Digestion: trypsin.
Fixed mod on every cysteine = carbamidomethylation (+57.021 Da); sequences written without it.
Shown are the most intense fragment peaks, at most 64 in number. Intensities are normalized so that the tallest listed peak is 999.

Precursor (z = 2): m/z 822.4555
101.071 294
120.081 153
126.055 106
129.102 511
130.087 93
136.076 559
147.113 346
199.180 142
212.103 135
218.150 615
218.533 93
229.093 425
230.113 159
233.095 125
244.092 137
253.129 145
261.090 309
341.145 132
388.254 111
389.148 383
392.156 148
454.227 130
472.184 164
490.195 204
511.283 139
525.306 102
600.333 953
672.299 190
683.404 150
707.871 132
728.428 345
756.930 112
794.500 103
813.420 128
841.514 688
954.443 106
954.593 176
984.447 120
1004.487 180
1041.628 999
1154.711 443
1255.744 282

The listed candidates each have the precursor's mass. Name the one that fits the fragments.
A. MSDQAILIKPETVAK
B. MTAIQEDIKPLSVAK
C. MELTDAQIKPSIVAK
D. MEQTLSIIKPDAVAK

Option D: MEQTLSIIKPDAVAK. Count of matched b and y ions: 3 for A, 4 for B, 4 for C and 13 for D.

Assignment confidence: 99%
Explained peaks: y1 147.11, y2 218.15, y4 388.25, y6 600.33, y7 728.43, y8 841.51, y9 954.59, y10 1041.63, y11 1154.71, y14^2 756.93, b2 261.09, b3 389.15, b4 490.20, y1-H2O 129.10, y1-NH3 130.09, y13-H2O^2 683.40, b4-H2O 472.18, b6-H2O 672.30, a2 233.10, internal QT-H2O 212.10, internal QT 230.11, internal PDAVA 454.23, Imm-Q 101.07